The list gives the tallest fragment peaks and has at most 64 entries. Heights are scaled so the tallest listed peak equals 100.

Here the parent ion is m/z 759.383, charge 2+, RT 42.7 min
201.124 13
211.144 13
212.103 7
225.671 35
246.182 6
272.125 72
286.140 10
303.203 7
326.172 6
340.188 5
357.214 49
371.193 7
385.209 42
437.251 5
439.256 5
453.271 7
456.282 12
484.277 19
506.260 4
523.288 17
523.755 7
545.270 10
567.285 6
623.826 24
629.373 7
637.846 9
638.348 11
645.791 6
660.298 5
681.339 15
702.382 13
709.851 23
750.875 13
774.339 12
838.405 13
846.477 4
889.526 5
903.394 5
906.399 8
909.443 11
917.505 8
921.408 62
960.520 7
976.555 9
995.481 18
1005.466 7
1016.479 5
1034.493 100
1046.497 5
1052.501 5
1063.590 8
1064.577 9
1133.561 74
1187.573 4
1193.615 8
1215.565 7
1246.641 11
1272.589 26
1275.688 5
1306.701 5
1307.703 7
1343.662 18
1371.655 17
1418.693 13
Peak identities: y2 +VK at 246.182, y3 +G at 303.203, y5 +GY at 523.288, y6 +D[Cation:Na] at 660.298, y7 +N at 774.339, y8 +F at 921.408, y9 +I at 1034.493, y10 +V at 1133.561, y10^2+ at 567.285, y11 +I at 1246.641, y11^2+ at 623.826, y12^2+ +D at 681.339, y13 +G at 1418.693, y13^2+ at 709.851, b3 +VGD at 272.125, b4 +I at 385.209, b5 +V at 484.277, b9 at 995.481, b10 +G at 1052.501, b11 +Y at 1215.565, b12 +G at 1272.589, b13 +V at 1371.655, y5-NH3 at 506.260, y8-H2O at 903.394, y9-H2O at 1016.479, y12-H2O at 1343.662, a4 at 357.214, a5 at 456.282, a11 at 1187.573, parent-NH3^2+ at 750.875, int. GDI at 286.140
Rank 1: VGDIVIFNDGYGVK and a sodium ion in place of a proton (+21.982 Da), position not fixed by the fragments, probability 0.90

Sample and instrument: Proteins were digested with trypsin. MS instrument: Orbitrap Exploris 480 | fragmentation: HCD.